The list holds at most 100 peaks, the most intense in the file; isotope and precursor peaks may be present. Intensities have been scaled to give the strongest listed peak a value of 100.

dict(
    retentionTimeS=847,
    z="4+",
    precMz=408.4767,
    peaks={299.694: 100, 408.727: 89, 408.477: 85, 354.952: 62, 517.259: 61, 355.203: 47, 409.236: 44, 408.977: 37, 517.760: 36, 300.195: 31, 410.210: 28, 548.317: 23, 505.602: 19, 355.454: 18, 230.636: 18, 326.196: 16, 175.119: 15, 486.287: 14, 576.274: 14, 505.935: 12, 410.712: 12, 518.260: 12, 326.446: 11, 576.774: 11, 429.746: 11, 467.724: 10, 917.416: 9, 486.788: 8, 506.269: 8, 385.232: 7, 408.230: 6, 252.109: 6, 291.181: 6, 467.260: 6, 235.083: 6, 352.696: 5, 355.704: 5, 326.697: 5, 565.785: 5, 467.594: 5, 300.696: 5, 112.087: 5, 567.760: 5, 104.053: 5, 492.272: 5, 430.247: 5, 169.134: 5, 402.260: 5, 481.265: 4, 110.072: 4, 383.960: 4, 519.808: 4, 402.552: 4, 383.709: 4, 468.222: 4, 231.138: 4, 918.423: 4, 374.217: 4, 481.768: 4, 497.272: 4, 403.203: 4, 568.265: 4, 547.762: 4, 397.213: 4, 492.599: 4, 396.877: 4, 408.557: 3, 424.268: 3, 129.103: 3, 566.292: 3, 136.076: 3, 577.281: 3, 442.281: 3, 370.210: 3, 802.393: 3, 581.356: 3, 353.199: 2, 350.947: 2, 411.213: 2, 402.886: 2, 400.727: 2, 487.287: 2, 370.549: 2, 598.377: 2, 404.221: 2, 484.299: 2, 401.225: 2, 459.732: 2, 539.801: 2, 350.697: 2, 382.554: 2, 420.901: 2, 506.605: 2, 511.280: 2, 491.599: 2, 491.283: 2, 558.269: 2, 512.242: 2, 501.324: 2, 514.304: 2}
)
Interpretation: VDDRYRLDPVARR (99%)
Modified residues: none
Elemental formula: C69H115N25O21
Theoretical neutral mass: 1629.8699 Da
Precursor error: +4.7 ppm
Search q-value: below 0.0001
Annotated peaks: imm. R-NH3 112.09, imm. Y 136.08, y(1) 175.12, y(5)-NH3++ 291.18, y(5)++ 299.69, y(5)++ iso1 300.20, y(5)++ iso2 300.70, y(10)++++ 326.20, y(10)++++ iso1 326.45, y(10)++++ iso2 326.70, y(11)++++ 354.95, y(11)++++ iso1 355.20, y(11)++++ iso2 355.45, y(11)++++ iso3 355.70, y(9)+++ 382.55, y(12)++++ 383.71, y(12)++++ iso1 383.96, y(3)-NH3 385.23, y(3) 402.26, b(6)++ 403.20, precursor-NH3++++ 404.22, precursor++++ 408.48, precursor++++ iso1 408.73, precursor++++ iso2 408.98, int. PVAR 424.27, y(4)-NH3 484.30, y(4) 501.32, y(12)+++ 511.28, b(8)++ 517.26, b(8)++ iso1 517.76, b(8)++ iso2 518.26, b(9)++ 565.79, b(9)++ iso1 566.29, y(5)-NH3 581.36, y(5) 598.38

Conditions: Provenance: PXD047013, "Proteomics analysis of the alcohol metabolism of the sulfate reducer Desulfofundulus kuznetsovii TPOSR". Sample source (organism): Desulfofundulus sp. TPOSR. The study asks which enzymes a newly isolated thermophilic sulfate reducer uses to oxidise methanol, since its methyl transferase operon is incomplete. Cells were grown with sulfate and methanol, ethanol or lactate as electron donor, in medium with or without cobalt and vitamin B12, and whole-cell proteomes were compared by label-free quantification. Conditions of this sample: strain: TPOSR (DSM 110707); genome: GCF_011393055.1; material: cells; treatment: lactate (20 mM) as electron donor; time: mid-exponential phase. Peptides were generated by digestion with trypsin. The peptide ions were fragmented by HCD; the mass spectrometer was Orbitrap Exploris 480.